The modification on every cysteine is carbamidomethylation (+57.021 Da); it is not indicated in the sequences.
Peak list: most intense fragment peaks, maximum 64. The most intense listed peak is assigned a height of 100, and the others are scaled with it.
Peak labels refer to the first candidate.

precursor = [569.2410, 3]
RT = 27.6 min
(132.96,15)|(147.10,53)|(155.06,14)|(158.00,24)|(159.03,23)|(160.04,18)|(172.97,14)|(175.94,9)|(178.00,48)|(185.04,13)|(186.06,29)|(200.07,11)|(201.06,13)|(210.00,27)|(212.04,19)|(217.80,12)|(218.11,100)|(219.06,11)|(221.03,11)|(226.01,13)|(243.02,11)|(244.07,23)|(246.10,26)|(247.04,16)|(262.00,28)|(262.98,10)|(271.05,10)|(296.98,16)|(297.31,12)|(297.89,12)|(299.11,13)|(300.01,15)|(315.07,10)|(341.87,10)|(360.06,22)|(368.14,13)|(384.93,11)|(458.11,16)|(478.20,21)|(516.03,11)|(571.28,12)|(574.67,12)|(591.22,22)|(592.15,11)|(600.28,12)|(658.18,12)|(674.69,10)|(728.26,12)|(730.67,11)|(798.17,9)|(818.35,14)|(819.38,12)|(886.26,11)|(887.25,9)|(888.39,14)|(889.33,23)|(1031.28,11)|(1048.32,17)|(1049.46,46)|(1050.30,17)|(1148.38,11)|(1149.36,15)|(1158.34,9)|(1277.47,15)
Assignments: y1 +K 147.10 | y2 +D 262.00 | y4 +SE 478.20 | y5 +L 591.22 | y6 +H 728.26 | y7 +C 888.39 | y8 +C 1048.32 | y9++ +V 574.67 | y13++ 730.67 | b2 +[Carbamyl]-MA 246.10 | b3 +N 360.06 | b8 818.35 | y2-H2O 244.07 | y8-NH3 1031.28 | a2 218.11 | b7 or b12++ 658.18 | y5 13C 592.15
Top hit: [Carbamyl]-MANAGAVCCHLSEDK (prob. 85%); else another sequence or form (prob. 15%)
PTMs: carbamylation on the N-terminus | Precursor mass error: -0.4 ppm | Intensity explained: 36% | Order not shown by the fragments: M1-A2, A4-A6, S12-E13

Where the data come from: Digestion of the proteins employed trypsin. Ions fragmented via HCD. Fragment masses are of low resolution, good to about 0.5 m/z.